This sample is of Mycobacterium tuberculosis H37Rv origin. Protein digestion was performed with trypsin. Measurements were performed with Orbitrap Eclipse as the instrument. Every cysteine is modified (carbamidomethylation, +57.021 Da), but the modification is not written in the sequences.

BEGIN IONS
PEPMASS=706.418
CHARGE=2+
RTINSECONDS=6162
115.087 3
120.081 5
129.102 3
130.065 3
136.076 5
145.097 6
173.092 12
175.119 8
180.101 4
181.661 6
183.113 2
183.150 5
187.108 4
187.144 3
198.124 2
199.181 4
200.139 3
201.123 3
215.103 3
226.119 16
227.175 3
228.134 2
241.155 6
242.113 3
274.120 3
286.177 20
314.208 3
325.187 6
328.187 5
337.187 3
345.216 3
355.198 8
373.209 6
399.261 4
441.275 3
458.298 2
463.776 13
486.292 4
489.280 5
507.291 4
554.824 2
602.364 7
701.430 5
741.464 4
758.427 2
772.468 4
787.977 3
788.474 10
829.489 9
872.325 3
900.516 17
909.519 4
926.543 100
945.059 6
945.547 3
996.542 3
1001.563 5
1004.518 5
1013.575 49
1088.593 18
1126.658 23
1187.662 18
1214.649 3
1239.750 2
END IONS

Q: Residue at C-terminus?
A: That is arginine (R).

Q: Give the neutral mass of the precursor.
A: Evaluating 2 × (m/z − 1.00728) gives 1410.821 Da.

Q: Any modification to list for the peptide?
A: No.

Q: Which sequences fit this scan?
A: TAILSPGAVLSNLR, probability 0.99

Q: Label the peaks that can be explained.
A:
926.54,y9
1013.58,y10
1126.66,y11
286.18,b3
226.12,int(PGA)
463.78,y9++
173.09,b2
829.49,y8
175.12,y1
355.20,int(LSPG)
602.36,y5
145.10,a2
325.19,int(PGAV)
489.28,y4
701.43,y6
772.47,y7
507.29,y10++
199.18,int(IL-CO)
909.52,y9-NH3
486.29,b5
399.26,b4
314.21,int(ILS)
200.14,int(NL-CO)
201.12,int(LS)
242.11,int(SPG)
227.18,int(IL)
996.54,y10-NH3
1239.75,y12
183.11,int(LS-H2O)
228.13,int(NL)
458.30,a5
554.82,y11-H2O++